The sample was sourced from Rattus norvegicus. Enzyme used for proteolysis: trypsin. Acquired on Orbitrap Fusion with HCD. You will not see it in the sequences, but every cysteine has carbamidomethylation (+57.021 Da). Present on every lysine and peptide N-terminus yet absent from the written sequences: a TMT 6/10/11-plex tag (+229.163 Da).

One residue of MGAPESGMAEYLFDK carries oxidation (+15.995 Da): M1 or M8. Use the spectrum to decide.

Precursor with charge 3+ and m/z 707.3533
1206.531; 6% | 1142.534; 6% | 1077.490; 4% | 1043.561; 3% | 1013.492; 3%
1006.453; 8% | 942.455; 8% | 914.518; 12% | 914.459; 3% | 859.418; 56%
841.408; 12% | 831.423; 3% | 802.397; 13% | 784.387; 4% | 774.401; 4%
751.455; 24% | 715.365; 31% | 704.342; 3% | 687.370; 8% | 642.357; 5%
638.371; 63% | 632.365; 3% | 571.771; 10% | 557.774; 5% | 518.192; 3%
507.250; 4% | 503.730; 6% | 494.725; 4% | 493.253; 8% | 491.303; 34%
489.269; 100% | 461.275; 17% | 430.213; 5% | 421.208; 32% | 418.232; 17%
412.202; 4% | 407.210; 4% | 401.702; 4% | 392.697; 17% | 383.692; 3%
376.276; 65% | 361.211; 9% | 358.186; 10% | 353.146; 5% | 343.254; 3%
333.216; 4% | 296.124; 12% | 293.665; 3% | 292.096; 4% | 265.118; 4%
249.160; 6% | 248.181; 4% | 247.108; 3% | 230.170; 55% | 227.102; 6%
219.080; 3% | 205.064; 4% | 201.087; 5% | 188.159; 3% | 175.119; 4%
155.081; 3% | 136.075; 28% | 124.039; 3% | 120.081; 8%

So it is M8: MGAPESGM(ox)AEYLFDK. Take b3 at 489.269, b5 at 715.365 and b7 at 859.418: this evidence fits M8 and not M1.

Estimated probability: 0.99
Peak identities:
ion	m/z
Imm-F	120.081
Imm-Y	136.075
internal AE	201.087
internal GM(ox)	205.064
internal M(ox)A	219.080
internal PE	227.102
tag ion	230.170
internal SGM(ox)	292.096
a1	333.216
b1	361.211
y1	376.276
b2	418.232
a3	461.275
b3	489.269
y2	491.303
internal PESGM(ox)	518.192
y3	638.371
a5	687.370
b5	715.365
y4	751.455
a6	774.401
b6-18	784.387
b6	802.397
a7	831.423
b7-18	841.408
b7	859.418
y5	914.518
b8-64	942.455
b8	1006.453
b9-64	1013.492
y6	1043.561
b9	1077.490
b10-64	1142.534
b10	1206.531